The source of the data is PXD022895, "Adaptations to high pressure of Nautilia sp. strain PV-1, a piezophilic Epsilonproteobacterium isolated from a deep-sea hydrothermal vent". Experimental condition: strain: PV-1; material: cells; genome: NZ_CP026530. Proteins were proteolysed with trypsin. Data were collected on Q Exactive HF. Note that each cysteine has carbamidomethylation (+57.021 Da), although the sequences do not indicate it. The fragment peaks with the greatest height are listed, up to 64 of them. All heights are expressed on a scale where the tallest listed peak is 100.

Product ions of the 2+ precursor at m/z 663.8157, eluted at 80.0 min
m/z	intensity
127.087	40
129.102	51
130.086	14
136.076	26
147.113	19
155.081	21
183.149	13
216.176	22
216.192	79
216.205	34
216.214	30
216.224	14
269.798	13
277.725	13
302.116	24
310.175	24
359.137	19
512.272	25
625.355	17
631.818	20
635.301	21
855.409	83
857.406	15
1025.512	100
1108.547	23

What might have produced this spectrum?
GPM(+15.99)GIDDLTTYK [0.99]

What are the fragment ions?
a2	127.087
y1-H2O	129.102
y1-NH3	130.086
Y immonium	136.076
y1	147.113
b2	155.081
b3	302.116
y2	310.175
b4	359.137
y4	512.272
y5	625.355
precursor-CH4SO^2+	631.818
y11^2+	635.301
y7	855.409
y9	1025.512
y10-CH4SO	1108.547

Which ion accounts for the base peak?
m/z 1025.512 is y9: the last 9 residues (GIDDLTTYK), charge 1+.

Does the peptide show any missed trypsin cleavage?
Zero.